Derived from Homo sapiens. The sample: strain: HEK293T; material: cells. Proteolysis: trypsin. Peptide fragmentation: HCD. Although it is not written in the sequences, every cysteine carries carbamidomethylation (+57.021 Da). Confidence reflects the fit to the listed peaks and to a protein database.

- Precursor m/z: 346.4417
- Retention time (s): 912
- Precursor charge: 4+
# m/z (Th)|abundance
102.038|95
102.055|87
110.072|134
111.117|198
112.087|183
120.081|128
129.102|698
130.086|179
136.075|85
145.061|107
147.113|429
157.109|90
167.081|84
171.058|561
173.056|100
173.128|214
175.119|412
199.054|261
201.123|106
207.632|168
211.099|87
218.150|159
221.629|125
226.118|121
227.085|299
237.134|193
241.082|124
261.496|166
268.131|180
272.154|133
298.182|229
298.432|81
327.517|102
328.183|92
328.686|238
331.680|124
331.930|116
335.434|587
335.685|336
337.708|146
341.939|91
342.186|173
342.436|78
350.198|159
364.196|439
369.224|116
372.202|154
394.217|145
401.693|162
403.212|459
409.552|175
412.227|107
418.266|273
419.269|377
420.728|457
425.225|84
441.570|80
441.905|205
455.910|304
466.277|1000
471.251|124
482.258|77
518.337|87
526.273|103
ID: RRETPSPRPMR
Chance of being right: 0.99
Monoisotopic mass: 1381.7361 Da | Matched intensity: 28% | From protein: Serine/arginine repetitive matrix protein 2 (SRRM2, Q9UQ35) | Protein positions: 2735-2745 | Taxon: Homo sapiens | Observed mass: 1381.738 Da | Residues the ladder does not order: P7-R8, P9-M10
Annotation: y1 175.119; y3 403.212; y5++ 328.686; y6++ 372.202; y7++ 420.728; y8++ 471.251; y10+++ 409.552; b2++ 157.109; b3++ 221.629; b4++ 272.154; b6++ 364.196; b8+++ 327.517; b3-NH3 425.225; b4-NH3 526.273; b8-NH3++ 482.258; prec-H2O++++ 341.939; prec-NH3++++ 342.186; immonium E 102.055; immonium R-NH3 112.087; prec-NH3++++ isotope 342.436